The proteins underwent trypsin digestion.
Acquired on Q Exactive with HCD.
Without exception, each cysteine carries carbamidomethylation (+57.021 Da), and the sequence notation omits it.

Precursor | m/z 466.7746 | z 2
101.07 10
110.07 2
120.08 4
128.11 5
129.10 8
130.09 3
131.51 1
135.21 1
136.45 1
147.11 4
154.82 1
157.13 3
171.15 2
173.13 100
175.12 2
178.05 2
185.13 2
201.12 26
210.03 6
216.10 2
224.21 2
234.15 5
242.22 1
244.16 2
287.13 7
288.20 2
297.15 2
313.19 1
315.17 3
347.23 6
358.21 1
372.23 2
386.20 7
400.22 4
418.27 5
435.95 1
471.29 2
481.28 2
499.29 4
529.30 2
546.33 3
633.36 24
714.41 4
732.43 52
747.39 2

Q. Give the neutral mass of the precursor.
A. Neutral mass: 931.535 Da; formula: (m/z − 1.00728) × 2.

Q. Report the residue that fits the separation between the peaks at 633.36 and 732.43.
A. Gap: 99.07 | Match: valine (V) | Residue mass: 99.07

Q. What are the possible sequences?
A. TVVSQALSK
Estimated probability: 0.99

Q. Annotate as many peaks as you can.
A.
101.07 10 imm. Q
110.07 2 ?
120.08 4 ?
128.11 5 ?
129.10 8 y1-H2O
130.09 3 y1-NH3
131.51 1 ?
135.21 1 ?
136.45 1 ?
147.11 4 y1
154.82 1 ?
157.13 3 internal-AL-CO
171.15 2 ?
173.13 100 a2
175.12 2 ?
178.05 2 ?
185.13 2 internal-AL
201.12 26 b2
210.03 6 ?
216.10 2 internal-SQ
224.21 2 ?
234.15 5 y2
242.22 1 ?
244.16 2 ?
287.13 7 internal-SQA
288.20 2 ?
297.15 2 internal-VSQ-H2O
313.19 1 internal-QAL
315.17 3 internal-VSQ
347.23 6 y3
358.21 1 ?
372.23 2 ?
386.20 7 internal-VSQA
400.22 4 internal-SQAL
418.27 5 y4
435.95 1 ?
471.29 2 ?
481.28 2 ?
499.29 4 ?
529.30 2 y5-NH3
546.33 3 y5
633.36 24 y6
714.41 4 y7-H2O
732.43 52 y7
747.39 2 ?

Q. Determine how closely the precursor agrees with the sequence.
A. Error in ppm: +0.9 (calculated m/z 466.7742).